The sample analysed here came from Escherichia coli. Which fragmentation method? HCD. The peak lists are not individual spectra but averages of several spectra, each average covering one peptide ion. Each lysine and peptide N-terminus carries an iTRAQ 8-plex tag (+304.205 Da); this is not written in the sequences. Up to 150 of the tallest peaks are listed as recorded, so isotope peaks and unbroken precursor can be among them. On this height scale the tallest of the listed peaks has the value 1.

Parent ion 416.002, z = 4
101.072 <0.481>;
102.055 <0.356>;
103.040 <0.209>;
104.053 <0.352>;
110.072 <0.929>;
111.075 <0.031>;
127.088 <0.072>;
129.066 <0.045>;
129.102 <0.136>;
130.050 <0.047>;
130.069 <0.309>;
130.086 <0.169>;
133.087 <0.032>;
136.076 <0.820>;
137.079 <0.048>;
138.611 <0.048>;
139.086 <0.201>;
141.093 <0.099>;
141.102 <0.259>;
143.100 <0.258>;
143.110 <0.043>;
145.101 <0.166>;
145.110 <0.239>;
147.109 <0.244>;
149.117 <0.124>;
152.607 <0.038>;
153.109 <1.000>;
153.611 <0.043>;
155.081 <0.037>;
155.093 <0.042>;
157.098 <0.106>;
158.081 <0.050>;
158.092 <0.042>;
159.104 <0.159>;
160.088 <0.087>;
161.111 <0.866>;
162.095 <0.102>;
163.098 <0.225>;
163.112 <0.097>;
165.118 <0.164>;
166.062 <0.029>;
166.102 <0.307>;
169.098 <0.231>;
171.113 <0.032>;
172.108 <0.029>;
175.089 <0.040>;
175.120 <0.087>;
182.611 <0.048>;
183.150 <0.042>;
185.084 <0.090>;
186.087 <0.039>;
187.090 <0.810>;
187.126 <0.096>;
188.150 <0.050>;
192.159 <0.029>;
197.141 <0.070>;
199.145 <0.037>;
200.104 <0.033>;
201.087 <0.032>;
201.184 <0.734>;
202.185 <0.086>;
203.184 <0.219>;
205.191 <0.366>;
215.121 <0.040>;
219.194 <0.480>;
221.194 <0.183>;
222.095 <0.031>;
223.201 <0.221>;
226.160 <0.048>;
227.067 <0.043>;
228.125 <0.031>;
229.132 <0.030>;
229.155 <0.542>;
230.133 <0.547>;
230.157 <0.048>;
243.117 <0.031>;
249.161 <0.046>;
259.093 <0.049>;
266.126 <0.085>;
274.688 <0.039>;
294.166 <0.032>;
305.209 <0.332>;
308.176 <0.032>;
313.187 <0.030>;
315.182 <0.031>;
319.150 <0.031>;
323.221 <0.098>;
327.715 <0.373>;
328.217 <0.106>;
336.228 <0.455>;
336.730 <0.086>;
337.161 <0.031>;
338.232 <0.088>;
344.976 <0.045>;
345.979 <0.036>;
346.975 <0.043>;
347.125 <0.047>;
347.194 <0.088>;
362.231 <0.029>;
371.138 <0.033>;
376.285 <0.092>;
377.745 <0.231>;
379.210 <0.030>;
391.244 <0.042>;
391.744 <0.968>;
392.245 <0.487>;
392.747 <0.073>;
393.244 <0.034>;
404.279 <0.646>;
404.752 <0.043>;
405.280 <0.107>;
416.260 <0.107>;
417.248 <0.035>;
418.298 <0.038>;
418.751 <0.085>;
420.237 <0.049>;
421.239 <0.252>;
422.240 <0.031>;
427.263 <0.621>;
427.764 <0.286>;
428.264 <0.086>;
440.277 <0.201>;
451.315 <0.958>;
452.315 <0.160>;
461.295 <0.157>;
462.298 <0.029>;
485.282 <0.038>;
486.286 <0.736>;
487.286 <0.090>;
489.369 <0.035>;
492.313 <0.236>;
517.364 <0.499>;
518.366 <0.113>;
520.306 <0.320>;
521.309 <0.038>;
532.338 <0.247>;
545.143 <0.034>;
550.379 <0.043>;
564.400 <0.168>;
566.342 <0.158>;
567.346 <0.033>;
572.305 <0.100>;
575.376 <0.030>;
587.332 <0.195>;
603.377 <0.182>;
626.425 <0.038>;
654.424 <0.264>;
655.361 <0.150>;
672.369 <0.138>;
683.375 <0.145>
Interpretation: VIHQALEDK
Probability: 99%
Alternatives: none
Mods: only the fixed ones; Formula: C60[13C]14H125N19[15N]2O21; Theoretical neutral mass: 1659.9769 Da; Share of listed intensity explained: 32%; Bonds covered: 7 of 8; Source protein: Septum site-determining protein MinC (minC, P18196); Order taken from the database: L6-E7
Annotation: 101.072 = Q immonium, 102.055 = E immonium, 110.072 = H immonium, 111.075 = H immonium isotope, 226.160 = y1++, 305.209 = cleaved tag, 313.187 = int(QAL), 315.182 = y8++++, 327.715 = b3++, 328.217 = b3++ isotope, 337.161 = int(HQA), 376.285 = a1, 379.210 = int(IHQ), 391.744 = b4++, 392.245 = b4++ isotope, 392.747 = b4++ 2nd isotope, 393.244 = b4++ 3rd isotope, 404.279 = b1, 405.280 = b1 isotope, 418.751 = b5-NH3++, 427.263 = b5++, 427.764 = b5++ isotope, 428.264 = b5++ 2nd isotope, 451.315 = y1, 452.315 = y1 isotope, 489.369 = a2, 517.364 = b2, 518.366 = b2 isotope, 566.342 = y2, 567.346 = y2 isotope, 626.425 = a3, 654.424 = b3